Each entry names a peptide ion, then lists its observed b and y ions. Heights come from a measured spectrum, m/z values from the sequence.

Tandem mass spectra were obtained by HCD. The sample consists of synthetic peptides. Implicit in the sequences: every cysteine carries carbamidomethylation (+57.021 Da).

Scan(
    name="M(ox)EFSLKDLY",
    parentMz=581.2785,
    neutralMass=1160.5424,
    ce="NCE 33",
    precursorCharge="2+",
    peak_list={
    182.081: (100, "y1"),
    277.085: (59, "b2"),
    295.165: (14, "y2"),
    424.154: (46, "b3"),
    434.199: (28, "b7(2+)"),
    511.186: (13, "b4"),
    538.287: (41, "y4"),
    651.371: (14, "y5"),
    738.403: (37, "y6"),
    867.392: (53, "b7"),
    885.472: (33, "y7"),
    980.476: (13, "b8"),
    1014.514: (11, "y8")
}
)

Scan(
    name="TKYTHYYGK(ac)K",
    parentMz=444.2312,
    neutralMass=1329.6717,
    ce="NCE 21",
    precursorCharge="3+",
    peak_list={
    147.113: (2, "y1"),
    230.150: (10, "b2"),
    316.164: (11, "b5(2+)"),
    350.687: (6, "y5(2+)"),
    374.240: (7, "y3"),
    393.213: (1, "b3"),
    397.695: (7, "b6(2+)"),
    419.216: (16, "y6(2+)"),
    469.740: (10, "y7(2+)"),
    479.227: (2, "b7(2+)"),
    537.303: (16, "y4"),
    551.272: (100, "y8(2+)"),
    592.790: (2, "b9(2+)"),
    615.319: (10, "y9(2+)"),
    631.320: (6, "b5"),
    700.366: (11, "y5"),
    837.425: (2, "y6")
}
)

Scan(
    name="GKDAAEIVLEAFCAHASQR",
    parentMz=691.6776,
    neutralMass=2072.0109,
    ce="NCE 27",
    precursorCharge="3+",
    peak_list={
    175.119: (11, "y1"),
    186.124: (60, "b2"),
    299.656: (10, "y5(2+)"),
    301.151: (26, "b3"),
    303.178: (3, "y2"),
    335.175: (3, "y6(2+)"),
    372.188: (24, "b4"),
    390.210: (17, "y3"),
    392.714: (3, "b8(2+)"),
    415.190: (10, "y7(2+)"),
    443.225: (20, "b5"),
    449.256: (3, "b9(2+)"),
    461.247: (27, "y4"),
    488.725: (17, "y8(2+)"),
    513.777: (4, "b10(2+)"),
    524.243: (27, "y9(2+)"),
    549.295: (4, "b11(2+)"),
    572.267: (19, "b6"),
    588.764: (22, "y10(2+)"),
    598.306: (27, "y5"),
    645.306: (44, "y11(2+)"),
    669.343: (26, "y6"),
    685.352: (30, "b7"),
    694.841: (56, "y12(2+)"),
    751.383: (44, "y13(2+)"),
    784.420: (22, "b8"),
    806.893: (9, "b15(2+)"),
    815.904: (60, "y14(2+)"),
    829.373: (35, "y7"),
    842.412: (6, "b16(2+)"),
    851.422: (55, "y15(2+)"),
    886.941: (37, "y16(2+)"),
    897.504: (8, "b9"),
    944.455: (100, "y17(2+)"),
    976.442: (26, "y8"),
    1026.547: (11, "b10"),
    1047.479: (22, "y9"),
    1097.584: (10, "b11"),
    1176.521: (19, "y10"),
    1244.652: (3, "b12"),
    1289.606: (17, "y11"),
    1388.674: (7, "y12")
}
)

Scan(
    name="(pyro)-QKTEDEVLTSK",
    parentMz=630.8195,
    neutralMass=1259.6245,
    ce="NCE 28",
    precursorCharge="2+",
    peak_list={
    147.113: (22, "y1"),
    234.145: (54, "y2"),
    240.134: (100, "b2"),
    335.193: (72, "y3"),
    341.182: (28, "b3"),
    407.185: (1, "b7(2+)"),
    448.277: (47, "y4"),
    470.225: (22, "b4"),
    511.256: (5, "y9(2+)"),
    514.251: (2, "b9(2+)"),
    547.345: (23, "y5"),
    575.304: (3, "y10(2+)"),
    585.251: (24, "b5"),
    676.388: (29, "y6"),
    714.294: (6, "b6"),
    791.415: (38, "y7"),
    813.362: (10, "b7"),
    920.457: (23, "y8"),
    926.447: (8, "b8"),
    1021.505: (43, "y9"),
    1027.494: (5, "b9"),
    1114.526: (2, "b10")
}
)

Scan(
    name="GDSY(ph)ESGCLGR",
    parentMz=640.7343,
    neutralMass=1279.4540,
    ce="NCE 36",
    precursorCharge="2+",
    peak_list={
    173.056: (10, "b2"),
    175.119: (14, "y1"),
    232.140: (25, "y2"),
    260.088: (6, "b3"),
    345.224: (19, "y3"),
    505.255: (12, "y4"),
    554.710: (2, "y9(2+)"),
    562.277: (51, "y5"),
    649.309: (100, "y6"),
    778.351: (75, "y7"),
    1021.381: (21, "y8"),
    1108.413: (8, "y9")
}
)

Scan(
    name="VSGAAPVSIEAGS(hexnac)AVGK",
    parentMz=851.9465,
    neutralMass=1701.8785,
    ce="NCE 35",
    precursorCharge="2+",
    peak_list={
    147.113: (11, "y1"),
    187.108: (44, "b2"),
    204.134: (67, "y2"),
    244.129: (71, "b3"),
    303.203: (42, "y3"),
    315.166: (100, "b4"),
    374.240: (38, "y4"),
    386.203: (79, "b5"),
    483.256: (36, "b6"),
    582.325: (22, "b7"),
    664.351: (4, "y5"),
    669.357: (14, "b8"),
    721.373: (5, "y6"),
    782.441: (14, "b9"),
    792.410: (14, "y7"),
    911.483: (73, "b10"),
    921.452: (18, "y8"),
    982.520: (26, "b11"),
    1121.568: (17, "y10"),
    1317.690: (21, "y12")
}
)

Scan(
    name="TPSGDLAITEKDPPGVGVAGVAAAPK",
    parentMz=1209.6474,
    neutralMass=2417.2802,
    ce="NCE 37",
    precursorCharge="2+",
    peak_list={
    147.113: (18, "y1"),
    199.108: (15, "b2"),
    244.166: (86, "y2"),
    286.140: (8, "b3"),
    315.203: (23, "y3"),
    386.240: (12, "y4"),
    457.277: (19, "y5"),
    458.188: (30, "b5"),
    556.345: (3, "y6"),
    571.272: (21, "b6"),
    595.848: (6, "y14(2+)"),
    613.367: (12, "y7"),
    642.309: (42, "b7"),
    684.404: (13, "y8"),
    740.370: (3, "b15(2+)"),
    755.393: (26, "b8"),
    818.415: (7, "b17(2+)"),
    832.454: (3, "y18(2+)"),
    840.494: (15, "y10"),
    856.441: (3, "b9"),
    867.949: (3, "b18(2+)"),
    981.513: (5, "b21(2+)"),
    985.484: (4, "b10"),
    996.584: (11, "y12"),
    1093.636: (15, "y13"),
    1113.579: (3, "b11"),
    1190.689: (100, "y14"),
    1228.606: (21, "b12"),
    1305.716: (5, "y15"),
    1422.711: (3, "b14"),
    1663.901: (6, "y18")
}
)

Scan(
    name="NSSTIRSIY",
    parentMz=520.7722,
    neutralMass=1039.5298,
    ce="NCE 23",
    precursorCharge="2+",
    peak_list={
    182.081: (52, "y1"),
    202.082: (58, "b2"),
    289.114: (5, "b3"),
    295.165: (5, "y2"),
    330.177: (1, "b6(2+)"),
    373.693: (8, "b7(2+)"),
    376.719: (2, "y6(2+)"),
    382.197: (1, "y3"),
    390.162: (2, "b4"),
    420.235: (2, "y7(2+)"),
    430.235: (10, "b8(2+)"),
    463.751: (5, "y8(2+)"),
    538.298: (19, "y4"),
    651.382: (25, "y5"),
    659.347: (6, "b6"),
    746.379: (15, "b7"),
    752.430: (52, "y6"),
    839.462: (100, "y7"),
    859.463: (46, "b8"),
    926.494: (12, "y8")
}
)